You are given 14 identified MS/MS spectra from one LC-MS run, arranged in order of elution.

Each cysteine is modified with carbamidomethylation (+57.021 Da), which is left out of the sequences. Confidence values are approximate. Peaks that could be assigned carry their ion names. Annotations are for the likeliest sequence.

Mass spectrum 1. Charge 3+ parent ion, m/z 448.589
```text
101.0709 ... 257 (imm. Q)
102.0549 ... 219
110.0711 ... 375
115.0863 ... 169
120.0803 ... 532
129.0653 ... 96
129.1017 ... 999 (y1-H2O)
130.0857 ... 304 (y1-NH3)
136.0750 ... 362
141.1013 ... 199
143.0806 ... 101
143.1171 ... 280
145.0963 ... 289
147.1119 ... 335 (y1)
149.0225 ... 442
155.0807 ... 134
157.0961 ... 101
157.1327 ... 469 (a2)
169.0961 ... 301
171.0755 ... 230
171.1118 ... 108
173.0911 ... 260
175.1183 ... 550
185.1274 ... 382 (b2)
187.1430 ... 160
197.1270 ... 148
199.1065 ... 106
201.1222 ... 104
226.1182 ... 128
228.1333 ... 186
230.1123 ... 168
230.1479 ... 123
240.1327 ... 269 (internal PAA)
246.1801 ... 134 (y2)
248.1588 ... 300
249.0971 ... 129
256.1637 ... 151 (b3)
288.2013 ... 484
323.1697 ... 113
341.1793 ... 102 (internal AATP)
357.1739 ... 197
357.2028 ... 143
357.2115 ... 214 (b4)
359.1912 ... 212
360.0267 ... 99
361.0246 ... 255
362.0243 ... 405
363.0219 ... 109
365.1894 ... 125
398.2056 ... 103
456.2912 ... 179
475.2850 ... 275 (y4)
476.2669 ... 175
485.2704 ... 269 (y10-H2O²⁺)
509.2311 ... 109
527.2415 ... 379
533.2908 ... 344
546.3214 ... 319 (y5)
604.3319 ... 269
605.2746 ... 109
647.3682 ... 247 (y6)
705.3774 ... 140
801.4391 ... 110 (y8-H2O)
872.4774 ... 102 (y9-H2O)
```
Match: IAATPAATTATQVK (prob. 0.99)
Elemental formula: C58H102N16O20
From protein: Uncharacterized protein (PTTT1_LOCUS9472, A0A8J9TG14)
Organism: Phaeodactylum tricornutum
Measured neutral mass: 1342.745 Da

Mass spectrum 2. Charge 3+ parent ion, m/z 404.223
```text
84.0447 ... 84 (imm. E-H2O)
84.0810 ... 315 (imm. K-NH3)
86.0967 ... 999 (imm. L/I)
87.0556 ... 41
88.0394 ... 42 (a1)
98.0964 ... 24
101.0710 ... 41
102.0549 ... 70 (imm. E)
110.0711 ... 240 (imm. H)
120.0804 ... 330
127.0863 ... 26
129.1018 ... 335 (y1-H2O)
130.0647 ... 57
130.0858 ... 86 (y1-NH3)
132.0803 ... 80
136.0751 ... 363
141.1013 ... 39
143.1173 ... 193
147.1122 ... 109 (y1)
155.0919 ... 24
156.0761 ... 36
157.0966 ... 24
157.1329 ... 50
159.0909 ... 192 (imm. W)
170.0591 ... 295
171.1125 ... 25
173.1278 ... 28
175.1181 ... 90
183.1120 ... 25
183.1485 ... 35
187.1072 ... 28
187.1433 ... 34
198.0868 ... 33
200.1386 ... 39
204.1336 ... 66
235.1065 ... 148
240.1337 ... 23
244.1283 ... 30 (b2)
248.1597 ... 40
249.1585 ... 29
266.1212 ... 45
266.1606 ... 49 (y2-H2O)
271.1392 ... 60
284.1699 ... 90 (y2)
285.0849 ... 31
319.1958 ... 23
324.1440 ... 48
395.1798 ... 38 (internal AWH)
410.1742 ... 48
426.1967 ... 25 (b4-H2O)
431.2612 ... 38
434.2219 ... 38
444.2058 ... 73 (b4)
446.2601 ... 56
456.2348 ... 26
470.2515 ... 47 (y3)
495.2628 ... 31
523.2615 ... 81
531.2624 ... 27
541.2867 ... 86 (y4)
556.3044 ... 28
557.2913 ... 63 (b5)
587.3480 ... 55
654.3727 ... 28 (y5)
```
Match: DKEAIIAWHK (prob. 0.99)
Elemental formula: C56H87N15O15
From protein: Uncharacterized protein (PTTT1_LOCUS23748, A0A8J9S9J5)
Organism: Phaeodactylum tricornutum
Measured neutral mass: 1209.647 Da

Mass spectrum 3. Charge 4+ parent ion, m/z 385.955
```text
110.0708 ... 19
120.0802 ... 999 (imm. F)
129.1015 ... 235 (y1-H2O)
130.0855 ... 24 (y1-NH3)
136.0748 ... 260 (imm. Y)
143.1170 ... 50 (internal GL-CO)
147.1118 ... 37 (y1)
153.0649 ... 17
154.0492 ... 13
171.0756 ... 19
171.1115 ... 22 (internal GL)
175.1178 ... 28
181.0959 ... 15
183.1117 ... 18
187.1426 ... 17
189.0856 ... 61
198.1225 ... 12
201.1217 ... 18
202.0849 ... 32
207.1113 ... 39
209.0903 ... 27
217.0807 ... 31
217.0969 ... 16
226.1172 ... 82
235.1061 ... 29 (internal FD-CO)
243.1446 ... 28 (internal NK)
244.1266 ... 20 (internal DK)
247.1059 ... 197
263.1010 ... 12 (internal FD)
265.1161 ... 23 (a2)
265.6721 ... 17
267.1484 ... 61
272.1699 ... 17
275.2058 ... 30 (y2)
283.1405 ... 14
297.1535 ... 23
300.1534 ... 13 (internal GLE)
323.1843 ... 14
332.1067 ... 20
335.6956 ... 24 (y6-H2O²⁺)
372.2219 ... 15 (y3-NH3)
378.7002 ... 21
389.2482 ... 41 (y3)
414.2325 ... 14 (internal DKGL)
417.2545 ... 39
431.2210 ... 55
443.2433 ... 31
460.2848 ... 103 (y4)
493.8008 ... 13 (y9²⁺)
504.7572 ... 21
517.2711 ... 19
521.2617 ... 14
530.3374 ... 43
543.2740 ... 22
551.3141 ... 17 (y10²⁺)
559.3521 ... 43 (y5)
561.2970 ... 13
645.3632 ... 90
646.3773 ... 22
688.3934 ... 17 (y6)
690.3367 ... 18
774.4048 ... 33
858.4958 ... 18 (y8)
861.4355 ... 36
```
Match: EYFDKGLEVANKK (prob. 0.99)
Elemental formula: C70H109N17O22
From protein: Long-chain acyl-CoA synthetase 4 (U5TS58)
Organism: Phaeodactylum tricornutum
Measured neutral mass: 1539.791 Da

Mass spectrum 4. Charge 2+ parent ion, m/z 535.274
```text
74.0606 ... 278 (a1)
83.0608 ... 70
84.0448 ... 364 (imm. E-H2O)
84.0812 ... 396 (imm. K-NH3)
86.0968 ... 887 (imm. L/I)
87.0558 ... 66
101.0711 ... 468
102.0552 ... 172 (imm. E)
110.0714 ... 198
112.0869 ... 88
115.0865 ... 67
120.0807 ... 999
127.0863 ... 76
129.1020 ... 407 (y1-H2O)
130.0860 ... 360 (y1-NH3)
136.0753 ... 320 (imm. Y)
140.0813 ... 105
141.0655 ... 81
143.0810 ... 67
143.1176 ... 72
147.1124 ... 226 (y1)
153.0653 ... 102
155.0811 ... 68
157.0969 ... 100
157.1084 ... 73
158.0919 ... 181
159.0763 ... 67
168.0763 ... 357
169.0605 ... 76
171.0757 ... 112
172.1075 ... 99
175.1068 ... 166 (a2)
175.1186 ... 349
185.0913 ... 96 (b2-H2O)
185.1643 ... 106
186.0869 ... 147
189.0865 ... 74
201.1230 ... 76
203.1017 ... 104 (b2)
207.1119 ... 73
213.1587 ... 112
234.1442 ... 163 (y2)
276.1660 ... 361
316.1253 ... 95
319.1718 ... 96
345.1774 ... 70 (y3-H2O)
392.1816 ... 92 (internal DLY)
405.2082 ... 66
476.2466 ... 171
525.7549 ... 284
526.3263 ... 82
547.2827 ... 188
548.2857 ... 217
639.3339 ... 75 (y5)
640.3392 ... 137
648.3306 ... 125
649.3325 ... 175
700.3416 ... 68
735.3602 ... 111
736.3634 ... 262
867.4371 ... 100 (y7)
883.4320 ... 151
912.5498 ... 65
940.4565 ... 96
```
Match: TTDLYLESK (prob. 0.99)
Elemental formula: C47H76N10O18
From protein: CSD domain-containing protein (PHATRDRAFT_46078, B7FZZ4)
Organism: Phaeodactylum tricornutum
Measured neutral mass: 1068.533 Da

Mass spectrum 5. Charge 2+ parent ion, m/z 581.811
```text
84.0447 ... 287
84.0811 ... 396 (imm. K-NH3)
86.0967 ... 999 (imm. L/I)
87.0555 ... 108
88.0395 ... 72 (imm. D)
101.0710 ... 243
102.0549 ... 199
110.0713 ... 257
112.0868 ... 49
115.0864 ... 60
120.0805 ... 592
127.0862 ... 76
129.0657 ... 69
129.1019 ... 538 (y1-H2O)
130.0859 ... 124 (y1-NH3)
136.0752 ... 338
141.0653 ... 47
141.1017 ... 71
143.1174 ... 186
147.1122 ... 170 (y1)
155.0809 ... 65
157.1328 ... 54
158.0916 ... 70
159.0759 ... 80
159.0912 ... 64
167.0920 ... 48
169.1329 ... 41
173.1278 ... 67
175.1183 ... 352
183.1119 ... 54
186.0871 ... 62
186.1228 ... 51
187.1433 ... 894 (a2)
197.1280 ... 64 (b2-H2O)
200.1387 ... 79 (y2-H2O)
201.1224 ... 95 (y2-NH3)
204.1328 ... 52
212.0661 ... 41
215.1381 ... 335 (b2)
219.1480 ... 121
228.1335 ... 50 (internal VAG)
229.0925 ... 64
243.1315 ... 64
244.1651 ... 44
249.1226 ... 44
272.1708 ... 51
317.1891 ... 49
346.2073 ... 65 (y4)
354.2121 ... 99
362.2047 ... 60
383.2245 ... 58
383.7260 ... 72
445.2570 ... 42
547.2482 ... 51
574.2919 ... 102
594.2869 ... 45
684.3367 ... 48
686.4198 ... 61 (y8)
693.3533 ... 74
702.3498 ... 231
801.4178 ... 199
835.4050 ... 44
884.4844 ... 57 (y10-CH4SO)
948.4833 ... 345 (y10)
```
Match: TLDM[+15.9949]GALVAGAK (prob. 0.90)
Elemental formula: C49H87N13O17S
From protein: Clp R domain-containing protein (PHATRDRAFT_51134, B7G704)
Organism: Phaeodactylum tricornutum
Measured neutral mass: 1161.607 Da

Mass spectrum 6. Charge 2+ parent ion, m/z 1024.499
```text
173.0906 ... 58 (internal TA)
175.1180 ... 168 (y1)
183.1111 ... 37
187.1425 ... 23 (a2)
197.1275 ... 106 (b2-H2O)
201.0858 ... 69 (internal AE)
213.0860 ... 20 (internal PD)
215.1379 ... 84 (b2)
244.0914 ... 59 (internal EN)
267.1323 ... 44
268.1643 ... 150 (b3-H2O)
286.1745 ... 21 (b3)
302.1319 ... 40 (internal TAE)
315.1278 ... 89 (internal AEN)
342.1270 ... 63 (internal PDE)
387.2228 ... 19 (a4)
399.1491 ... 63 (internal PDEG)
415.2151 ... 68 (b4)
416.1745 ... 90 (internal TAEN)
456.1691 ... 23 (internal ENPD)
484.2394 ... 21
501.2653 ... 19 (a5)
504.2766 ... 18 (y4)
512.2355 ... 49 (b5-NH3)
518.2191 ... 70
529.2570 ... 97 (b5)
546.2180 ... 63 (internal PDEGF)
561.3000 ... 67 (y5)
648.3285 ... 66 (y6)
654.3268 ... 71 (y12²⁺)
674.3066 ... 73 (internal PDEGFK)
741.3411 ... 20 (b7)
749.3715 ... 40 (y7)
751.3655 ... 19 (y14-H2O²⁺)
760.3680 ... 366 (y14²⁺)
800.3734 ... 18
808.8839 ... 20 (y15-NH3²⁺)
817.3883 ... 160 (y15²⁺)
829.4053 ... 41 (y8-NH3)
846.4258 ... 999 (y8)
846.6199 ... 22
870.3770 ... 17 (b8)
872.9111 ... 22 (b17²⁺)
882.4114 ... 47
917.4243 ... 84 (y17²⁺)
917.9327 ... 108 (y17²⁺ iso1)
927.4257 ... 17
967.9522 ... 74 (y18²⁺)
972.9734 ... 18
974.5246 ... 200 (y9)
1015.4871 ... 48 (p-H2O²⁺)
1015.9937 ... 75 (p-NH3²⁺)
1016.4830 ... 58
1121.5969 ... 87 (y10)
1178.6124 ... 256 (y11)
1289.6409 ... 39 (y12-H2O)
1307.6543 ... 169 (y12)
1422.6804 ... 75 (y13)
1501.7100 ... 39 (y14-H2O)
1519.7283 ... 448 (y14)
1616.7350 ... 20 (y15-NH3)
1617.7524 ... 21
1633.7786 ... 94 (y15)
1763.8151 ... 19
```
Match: ITAENPDEGFKPTSGSIER (prob. 0.99)
Elemental formula: C87H138N24O33
From protein: Acetyl-coa carboxylase (ACC1, B7G7S4)
Organism: Phaeodactylum tricornutum
Measured neutral mass: 2046.983 Da

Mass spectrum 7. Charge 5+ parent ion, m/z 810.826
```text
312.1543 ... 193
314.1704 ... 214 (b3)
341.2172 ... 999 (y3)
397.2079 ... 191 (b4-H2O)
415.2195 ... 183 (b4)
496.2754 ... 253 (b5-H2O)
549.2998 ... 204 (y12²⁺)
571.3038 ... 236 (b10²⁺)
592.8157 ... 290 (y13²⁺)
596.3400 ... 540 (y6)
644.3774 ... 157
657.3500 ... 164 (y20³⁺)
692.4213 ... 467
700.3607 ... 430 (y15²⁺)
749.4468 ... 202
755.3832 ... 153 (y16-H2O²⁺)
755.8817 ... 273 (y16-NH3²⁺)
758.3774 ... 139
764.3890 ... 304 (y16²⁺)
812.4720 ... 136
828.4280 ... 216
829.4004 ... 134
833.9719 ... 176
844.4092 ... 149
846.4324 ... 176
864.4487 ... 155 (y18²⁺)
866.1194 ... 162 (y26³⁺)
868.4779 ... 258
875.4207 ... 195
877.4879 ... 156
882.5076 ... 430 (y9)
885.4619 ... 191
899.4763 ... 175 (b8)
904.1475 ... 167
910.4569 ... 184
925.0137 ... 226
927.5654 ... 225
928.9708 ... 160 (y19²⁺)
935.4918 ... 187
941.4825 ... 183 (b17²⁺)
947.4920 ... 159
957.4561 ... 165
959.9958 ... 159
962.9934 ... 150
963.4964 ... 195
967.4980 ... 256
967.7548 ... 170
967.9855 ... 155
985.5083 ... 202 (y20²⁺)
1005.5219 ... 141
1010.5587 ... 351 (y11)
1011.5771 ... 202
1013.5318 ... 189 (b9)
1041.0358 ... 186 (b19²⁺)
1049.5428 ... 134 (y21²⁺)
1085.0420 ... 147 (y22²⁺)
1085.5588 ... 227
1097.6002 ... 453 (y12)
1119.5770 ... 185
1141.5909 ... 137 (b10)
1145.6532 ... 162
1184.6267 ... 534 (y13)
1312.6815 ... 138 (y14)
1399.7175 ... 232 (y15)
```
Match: AIETVEKQNQAEIDALKAQIESLQSQSSGAASKPSAPPK (prob. 0.99)
Elemental formula: C172H289N49O63
Measured neutral mass: 4049.094 Da

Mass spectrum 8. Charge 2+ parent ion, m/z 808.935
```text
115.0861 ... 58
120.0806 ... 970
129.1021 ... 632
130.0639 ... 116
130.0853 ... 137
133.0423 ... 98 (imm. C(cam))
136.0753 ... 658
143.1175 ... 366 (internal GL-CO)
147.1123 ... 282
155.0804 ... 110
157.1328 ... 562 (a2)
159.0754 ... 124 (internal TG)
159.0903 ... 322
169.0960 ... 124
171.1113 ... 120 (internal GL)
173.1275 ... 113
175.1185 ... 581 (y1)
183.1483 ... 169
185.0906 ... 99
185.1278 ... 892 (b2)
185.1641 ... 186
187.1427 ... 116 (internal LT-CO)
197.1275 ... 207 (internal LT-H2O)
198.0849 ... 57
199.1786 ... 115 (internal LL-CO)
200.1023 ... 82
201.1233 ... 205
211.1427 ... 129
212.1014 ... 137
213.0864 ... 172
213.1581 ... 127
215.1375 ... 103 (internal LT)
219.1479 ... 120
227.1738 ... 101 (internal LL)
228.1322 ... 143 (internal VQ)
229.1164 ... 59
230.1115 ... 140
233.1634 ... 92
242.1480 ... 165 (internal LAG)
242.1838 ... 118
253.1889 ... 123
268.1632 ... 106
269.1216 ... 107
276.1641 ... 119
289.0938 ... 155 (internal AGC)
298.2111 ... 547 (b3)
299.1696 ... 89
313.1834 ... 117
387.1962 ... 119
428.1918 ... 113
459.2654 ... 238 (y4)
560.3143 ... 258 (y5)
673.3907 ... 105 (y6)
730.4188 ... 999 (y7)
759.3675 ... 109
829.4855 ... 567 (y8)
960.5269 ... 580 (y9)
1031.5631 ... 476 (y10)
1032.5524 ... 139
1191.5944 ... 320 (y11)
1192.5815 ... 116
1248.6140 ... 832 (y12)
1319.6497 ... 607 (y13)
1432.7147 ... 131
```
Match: ALLAGCAMVGLTGVQR (prob. 0.99)
Elemental formula: C68H121N21O20S2
From protein: Heat shock protein Hsp70 (HSP70F, B7GE61)
Organism: Phaeodactylum tricornutum
Measured neutral mass: 1615.855 Da

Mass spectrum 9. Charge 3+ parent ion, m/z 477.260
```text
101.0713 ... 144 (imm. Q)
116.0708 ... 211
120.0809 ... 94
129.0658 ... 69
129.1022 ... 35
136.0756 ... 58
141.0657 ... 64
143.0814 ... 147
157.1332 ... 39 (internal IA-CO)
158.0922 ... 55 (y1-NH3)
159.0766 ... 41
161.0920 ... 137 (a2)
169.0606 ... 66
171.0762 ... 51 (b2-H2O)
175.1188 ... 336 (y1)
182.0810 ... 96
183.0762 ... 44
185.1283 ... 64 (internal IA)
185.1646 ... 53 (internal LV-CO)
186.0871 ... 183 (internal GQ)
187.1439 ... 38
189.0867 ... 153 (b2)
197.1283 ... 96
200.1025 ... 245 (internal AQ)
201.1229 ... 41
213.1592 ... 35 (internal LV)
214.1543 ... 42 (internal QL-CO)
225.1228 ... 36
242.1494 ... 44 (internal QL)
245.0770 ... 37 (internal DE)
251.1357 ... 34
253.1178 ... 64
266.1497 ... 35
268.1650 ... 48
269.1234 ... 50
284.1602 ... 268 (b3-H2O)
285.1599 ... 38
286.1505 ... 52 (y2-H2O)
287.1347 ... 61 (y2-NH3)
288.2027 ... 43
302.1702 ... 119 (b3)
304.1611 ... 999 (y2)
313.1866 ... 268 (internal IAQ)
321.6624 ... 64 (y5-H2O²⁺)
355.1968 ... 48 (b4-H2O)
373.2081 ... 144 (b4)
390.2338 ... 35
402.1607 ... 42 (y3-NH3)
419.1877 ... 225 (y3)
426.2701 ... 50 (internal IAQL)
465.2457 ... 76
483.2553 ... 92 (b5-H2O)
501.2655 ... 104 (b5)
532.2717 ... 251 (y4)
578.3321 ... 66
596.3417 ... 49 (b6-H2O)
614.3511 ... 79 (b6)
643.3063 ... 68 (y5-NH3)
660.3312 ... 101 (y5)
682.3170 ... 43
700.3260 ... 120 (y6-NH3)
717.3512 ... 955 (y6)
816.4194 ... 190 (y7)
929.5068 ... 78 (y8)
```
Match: STIAQLVGQLDER (prob. 0.99)
Elemental formula: C60H104N18O22
Measured neutral mass: 1428.758 Da

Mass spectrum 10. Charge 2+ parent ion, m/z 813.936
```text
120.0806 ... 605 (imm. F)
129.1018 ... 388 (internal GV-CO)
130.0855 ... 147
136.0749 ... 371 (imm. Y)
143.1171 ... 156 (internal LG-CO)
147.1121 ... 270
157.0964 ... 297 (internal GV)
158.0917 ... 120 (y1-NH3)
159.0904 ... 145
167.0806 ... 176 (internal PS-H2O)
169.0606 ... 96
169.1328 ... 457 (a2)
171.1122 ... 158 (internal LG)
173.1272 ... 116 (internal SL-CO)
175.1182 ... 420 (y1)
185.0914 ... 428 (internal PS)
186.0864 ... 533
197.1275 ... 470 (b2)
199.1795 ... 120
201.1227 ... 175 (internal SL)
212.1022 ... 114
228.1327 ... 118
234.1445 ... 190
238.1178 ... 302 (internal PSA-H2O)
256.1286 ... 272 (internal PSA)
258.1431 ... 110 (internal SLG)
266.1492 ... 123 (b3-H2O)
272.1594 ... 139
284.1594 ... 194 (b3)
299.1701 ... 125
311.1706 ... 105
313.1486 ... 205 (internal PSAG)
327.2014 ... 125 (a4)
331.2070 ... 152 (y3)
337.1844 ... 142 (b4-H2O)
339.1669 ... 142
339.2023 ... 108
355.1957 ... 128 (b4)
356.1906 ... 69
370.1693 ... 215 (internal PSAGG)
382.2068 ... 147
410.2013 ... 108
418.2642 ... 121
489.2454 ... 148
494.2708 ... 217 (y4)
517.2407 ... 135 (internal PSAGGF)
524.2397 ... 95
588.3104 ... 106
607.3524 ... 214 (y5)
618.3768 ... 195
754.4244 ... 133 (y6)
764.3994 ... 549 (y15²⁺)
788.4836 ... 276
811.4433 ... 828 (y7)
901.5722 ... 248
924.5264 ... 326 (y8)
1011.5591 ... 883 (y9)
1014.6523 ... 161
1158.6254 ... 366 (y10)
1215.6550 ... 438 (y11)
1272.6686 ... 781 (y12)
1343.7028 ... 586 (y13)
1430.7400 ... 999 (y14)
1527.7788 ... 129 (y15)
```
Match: VPSAGGFSLGFLYGVR (prob. 0.99)
Elemental formula: C77H115N19O20
From protein: Uncharacterized protein (PTTT1_LOCUS51642, A0A8J9SJA4)
Organism: Phaeodactylum tricornutum
Measured neutral mass: 1625.857 Da
Further peaks fit a co-eluting peptide: ANLGANAILGISLAISK, charge 2, m/z 813.48; its peaks: 147.1121 [y1]; 186.0864 [b2]; 234.1445 [y2]; 299.1701 [b3]; 356.1906 [b4]; 418.2642 [y4]; 618.3768 [y6]; 788.4836 [y8]; 901.5722 [y9]; 1014.6523 [y10]

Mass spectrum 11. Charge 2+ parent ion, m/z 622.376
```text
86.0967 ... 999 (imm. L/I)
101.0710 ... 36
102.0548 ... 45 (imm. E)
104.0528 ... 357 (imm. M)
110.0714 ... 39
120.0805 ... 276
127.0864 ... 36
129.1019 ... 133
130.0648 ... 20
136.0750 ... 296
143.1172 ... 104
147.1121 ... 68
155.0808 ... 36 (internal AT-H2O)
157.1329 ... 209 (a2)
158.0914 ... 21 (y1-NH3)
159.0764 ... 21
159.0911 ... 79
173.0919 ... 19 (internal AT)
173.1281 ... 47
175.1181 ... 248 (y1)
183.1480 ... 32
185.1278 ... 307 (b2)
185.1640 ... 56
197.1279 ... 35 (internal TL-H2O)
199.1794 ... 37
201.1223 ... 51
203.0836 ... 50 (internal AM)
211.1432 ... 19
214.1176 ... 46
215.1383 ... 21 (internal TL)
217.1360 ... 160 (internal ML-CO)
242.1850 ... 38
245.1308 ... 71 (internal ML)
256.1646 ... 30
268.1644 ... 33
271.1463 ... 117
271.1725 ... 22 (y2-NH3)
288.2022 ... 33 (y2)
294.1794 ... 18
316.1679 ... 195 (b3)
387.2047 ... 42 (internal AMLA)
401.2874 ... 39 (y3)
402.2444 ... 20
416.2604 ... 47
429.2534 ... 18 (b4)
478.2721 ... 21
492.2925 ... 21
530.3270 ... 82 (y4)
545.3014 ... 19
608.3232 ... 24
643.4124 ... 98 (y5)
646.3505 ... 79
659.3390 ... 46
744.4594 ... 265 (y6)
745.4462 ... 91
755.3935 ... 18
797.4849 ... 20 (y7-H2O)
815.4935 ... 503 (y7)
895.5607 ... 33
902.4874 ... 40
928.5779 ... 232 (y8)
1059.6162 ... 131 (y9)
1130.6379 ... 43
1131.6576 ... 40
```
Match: LAMLATLELLR (prob. 0.99)
Elemental formula: C56H102N14O15S
Measured neutral mass: 1242.737 Da

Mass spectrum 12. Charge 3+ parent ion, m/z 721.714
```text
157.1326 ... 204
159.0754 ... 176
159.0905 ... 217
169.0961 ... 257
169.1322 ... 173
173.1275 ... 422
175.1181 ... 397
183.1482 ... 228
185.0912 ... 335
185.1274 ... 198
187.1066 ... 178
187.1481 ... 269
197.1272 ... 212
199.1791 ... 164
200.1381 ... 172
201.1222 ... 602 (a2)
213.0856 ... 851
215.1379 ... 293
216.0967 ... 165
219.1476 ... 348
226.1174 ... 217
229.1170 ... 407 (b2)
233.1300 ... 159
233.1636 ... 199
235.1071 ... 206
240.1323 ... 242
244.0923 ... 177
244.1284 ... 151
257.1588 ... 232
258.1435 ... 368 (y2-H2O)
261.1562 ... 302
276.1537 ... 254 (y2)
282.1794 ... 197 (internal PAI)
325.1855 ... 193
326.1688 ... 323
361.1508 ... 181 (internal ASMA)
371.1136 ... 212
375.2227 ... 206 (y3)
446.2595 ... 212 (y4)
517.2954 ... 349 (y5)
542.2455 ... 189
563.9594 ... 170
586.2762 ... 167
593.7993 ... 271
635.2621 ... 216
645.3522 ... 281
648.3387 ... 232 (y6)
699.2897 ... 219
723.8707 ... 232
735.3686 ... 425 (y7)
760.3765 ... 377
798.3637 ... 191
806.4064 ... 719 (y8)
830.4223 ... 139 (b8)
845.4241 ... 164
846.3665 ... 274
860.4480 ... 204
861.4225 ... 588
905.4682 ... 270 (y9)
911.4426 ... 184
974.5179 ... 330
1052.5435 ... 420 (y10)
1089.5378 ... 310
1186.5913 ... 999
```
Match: LDSTVVSQPAIFVASMAAVEK (prob. 0.99)
Elemental formula: C96H159N23O31S
Measured neutral mass: 2162.120 Da

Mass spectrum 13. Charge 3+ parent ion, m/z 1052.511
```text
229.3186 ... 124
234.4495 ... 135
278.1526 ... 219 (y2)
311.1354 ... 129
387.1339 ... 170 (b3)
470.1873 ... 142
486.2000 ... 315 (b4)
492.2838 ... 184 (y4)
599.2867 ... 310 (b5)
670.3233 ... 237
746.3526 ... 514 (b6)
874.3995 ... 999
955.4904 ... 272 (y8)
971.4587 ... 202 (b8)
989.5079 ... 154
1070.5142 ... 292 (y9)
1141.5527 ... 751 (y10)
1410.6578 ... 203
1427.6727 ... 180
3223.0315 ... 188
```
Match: CPEVLFQPNLTGLEMDGIADSTFQTIMK (prob. 0.90)
Elemental formula: C138H219N33O45S3
Measured neutral mass: 3154.511 Da

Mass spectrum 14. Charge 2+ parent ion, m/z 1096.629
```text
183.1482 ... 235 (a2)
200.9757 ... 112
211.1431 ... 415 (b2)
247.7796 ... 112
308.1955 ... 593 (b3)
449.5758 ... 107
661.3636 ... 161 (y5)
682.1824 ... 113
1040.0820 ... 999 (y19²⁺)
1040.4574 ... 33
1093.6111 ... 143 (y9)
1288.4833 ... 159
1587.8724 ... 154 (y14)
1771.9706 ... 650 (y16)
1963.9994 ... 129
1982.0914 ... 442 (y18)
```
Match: IPPLPSPLGQVLATFPLFER (prob. 0.90)
Elemental formula: C106H166N24O26
From protein: PDS-like 1, phytoene desaturase-like protein, phytoene dehydrogenase-like protein (PDS-like1, B5Y509)
Organism: Phaeodactylum tricornutum
Measured neutral mass: 2191.243 Da

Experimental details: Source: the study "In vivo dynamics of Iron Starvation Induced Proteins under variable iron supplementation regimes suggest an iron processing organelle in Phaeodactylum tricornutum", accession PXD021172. Species of origin: Phaeodactylum tricornutum. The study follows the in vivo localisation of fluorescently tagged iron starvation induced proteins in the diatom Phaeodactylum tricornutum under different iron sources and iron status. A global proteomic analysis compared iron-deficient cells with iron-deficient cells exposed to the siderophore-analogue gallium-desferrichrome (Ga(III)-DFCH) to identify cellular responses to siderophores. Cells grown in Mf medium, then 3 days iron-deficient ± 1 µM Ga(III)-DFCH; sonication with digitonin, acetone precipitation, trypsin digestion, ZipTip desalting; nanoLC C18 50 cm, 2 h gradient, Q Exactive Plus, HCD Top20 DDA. Experimental condition: material: cells. Enzymatic digestion was performed using trypsin. Note that the instrument was Q Exactive Plus.